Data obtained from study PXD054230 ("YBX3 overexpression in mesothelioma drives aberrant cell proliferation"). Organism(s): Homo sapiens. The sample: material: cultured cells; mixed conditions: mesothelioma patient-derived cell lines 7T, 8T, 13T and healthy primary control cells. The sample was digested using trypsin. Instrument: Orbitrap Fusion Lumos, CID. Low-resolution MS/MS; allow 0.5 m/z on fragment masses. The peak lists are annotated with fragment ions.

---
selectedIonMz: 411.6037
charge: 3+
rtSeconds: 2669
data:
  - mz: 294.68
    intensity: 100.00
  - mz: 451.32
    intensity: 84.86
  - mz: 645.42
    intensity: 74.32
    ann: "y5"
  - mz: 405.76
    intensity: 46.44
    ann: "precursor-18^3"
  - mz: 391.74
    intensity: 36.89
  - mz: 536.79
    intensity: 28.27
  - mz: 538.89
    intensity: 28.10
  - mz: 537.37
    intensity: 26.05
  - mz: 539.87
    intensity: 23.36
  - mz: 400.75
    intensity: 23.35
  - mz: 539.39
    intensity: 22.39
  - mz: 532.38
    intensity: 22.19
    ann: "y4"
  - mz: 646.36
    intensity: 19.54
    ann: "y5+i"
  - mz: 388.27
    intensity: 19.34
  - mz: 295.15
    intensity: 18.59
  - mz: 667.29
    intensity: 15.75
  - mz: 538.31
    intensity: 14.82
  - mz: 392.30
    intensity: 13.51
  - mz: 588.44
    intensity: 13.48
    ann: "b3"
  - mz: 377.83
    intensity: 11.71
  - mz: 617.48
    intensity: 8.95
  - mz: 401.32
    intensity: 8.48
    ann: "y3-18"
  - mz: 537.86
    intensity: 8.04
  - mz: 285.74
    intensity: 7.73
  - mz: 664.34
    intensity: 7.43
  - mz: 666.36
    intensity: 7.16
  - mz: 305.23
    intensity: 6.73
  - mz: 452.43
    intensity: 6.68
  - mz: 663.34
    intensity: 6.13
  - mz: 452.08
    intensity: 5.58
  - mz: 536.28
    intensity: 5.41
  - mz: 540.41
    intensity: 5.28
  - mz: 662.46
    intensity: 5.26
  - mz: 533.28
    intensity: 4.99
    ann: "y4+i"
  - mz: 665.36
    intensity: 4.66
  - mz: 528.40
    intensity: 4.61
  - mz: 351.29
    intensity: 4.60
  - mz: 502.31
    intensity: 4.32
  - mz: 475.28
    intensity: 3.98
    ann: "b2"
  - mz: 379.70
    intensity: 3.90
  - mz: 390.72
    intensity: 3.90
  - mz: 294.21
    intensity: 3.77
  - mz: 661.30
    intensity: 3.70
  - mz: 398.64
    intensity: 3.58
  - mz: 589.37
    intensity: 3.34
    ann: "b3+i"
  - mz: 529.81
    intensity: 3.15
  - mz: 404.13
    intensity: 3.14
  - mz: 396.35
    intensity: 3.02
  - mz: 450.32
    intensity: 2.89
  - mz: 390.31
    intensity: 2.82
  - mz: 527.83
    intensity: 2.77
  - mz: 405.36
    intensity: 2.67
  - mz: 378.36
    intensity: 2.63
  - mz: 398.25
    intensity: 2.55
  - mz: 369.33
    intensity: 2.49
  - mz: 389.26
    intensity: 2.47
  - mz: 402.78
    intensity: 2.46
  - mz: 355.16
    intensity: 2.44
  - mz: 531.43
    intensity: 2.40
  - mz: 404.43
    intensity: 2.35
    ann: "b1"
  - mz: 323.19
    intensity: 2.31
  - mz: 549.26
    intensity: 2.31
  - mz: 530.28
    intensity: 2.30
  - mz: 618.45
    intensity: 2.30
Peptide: [TMTpro]-VAIIIPFR
P(correct): 0.60
Measured neutral mass: 1231.789 Da